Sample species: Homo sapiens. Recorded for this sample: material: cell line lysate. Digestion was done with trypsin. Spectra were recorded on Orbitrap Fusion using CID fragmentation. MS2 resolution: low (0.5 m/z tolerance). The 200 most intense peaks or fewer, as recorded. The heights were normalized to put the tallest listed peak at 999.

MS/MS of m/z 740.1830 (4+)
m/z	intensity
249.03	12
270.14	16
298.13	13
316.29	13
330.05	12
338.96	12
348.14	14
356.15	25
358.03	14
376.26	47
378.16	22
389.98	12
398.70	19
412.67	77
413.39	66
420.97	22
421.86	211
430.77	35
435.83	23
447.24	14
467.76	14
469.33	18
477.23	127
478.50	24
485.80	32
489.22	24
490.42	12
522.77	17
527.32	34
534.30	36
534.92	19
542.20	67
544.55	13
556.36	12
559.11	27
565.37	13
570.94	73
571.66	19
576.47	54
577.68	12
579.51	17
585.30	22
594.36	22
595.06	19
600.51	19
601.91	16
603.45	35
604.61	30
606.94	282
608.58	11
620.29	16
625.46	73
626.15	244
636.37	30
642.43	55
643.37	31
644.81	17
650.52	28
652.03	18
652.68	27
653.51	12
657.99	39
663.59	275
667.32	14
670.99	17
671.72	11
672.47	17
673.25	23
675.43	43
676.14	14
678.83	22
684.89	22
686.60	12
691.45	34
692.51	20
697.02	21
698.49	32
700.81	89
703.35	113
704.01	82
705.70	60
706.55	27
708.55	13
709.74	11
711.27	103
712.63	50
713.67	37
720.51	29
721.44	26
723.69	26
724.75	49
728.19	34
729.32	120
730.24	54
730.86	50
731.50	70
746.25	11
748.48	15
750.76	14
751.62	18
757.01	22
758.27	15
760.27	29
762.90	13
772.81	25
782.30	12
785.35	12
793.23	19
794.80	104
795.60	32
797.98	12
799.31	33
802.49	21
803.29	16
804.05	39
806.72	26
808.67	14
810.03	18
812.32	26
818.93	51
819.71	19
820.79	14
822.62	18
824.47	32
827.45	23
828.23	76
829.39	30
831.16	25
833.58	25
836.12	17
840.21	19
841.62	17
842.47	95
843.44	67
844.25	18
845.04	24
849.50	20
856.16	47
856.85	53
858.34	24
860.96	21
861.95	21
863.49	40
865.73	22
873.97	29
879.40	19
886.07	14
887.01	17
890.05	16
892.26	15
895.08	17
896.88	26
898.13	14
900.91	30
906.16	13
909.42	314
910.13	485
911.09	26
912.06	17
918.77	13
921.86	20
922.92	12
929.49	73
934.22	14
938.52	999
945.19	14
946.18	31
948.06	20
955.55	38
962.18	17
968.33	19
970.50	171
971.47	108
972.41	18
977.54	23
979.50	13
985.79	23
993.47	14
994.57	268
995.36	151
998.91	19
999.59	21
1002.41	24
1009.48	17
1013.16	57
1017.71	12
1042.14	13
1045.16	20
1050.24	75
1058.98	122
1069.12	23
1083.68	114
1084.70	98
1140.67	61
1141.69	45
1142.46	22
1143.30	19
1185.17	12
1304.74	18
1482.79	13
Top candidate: [TMT6plex]-ALLDSLQLGPDSLTVHLIHEVTK[TMT6plex] (99%)
Modifications: a TMT 6/10/11-plex tag on the N-terminus and a TMT 6/10/11-plex tag on K23
Molecular formula: C128[13C]8H227N31[15N]2O39
Monoisotopic mass: 2956.7003 Da
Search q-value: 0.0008
Source protein: Neutral alpha-glucosidase AB (GANAB, Q14697)
Protein's organism: Homo sapiens
Marked peaks:
- y1, 376.26
- y5++ or b6++, 421.86
- y2, 477.23
- b3, 527.32
- y14+++, 606.94
- b4, 642.43
- b4 iso1, 643.37
- y16+++, 663.59
- y10++, 703.35
- b5-H2O or b12-H2O++, 711.27
- b5, 729.32
- b5 iso1, 730.24
- y5 or b6, 842.47
- y13++, 860.96
- y14++, 909.42
- y15++ or y6-NH3, 938.52
- y6, 955.55
- b7, 970.50
- b7 iso1, 971.47
- y16++, 994.57
- y17++ or b18++, 1058.98
- b8, 1083.68
- b8 iso1, 1084.70
- b9, 1140.67
- b9 iso1, 1141.69